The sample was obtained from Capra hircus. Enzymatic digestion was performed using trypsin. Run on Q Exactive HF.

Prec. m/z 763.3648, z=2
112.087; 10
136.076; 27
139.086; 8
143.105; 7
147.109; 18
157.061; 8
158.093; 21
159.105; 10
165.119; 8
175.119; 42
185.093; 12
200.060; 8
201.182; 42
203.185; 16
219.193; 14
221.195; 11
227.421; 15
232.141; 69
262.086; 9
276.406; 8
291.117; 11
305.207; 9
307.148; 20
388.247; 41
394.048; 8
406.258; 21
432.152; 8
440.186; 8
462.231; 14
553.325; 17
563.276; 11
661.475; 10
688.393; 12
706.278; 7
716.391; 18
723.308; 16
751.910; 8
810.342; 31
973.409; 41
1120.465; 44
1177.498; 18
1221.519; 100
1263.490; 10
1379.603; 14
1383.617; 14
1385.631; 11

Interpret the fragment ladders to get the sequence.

In neutral form, the 2+ precursor at m/z 763.3648 has a mass of 1524.715 Da.

y series, C-terminal residue first, counted from water plus a proton (19.018):
y1 175.119: +156.101 = R
y2 232.141: +57.022 = G
y4 462.231: +230.090 = a gap consistent with E + T, or M + V
y5 563.276: +101.045 = T
y6 723.308: +160.032 = C(+57.02)
y7 810.342: +87.034 = S
y8 973.409: +163.067 = Y
y9 1120.465: +147.056 = F
Remainder from the last y ion to MH+: 405.26 = T with the terminal +304.21

Take a proton (1.007) as the start and read the b series from the N-terminus:
b1 406.258: +405.251 = T with the terminal +304.21
b2 553.325: +147.067 = F
b3 716.391: +163.066 = Y

Together the steps give [+304.2054]-TFYSC[+57.0215]T<gap 230.090>GR, with each open stretch written as its mass.

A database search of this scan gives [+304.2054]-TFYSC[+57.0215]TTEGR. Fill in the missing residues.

The gap of 230.090 is TE, calculated 230.090.
Whole peptide: calculated 1524.719 Da, measured 1524.715.

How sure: confident
Peak labels: 112.087 -> imm. R-NH3, 136.076 -> imm. Y, 158.093 -> y(1)-NH3+, 175.119 -> y(1)+, 232.141 -> y(2)+, 262.086 -> int(C[+57.0215]T), 406.258 -> b(1)+, 462.231 -> y(4)+, 553.325 -> b(2)+, 563.276 -> y(5)+, 688.393 -> a(3)+, 706.278 -> y(6)-NH3+, 716.391 -> b(3)+, 723.308 -> y(6)+, 810.342 -> y(7)+, 973.409 -> y(8)+, 1120.465 -> y(9)+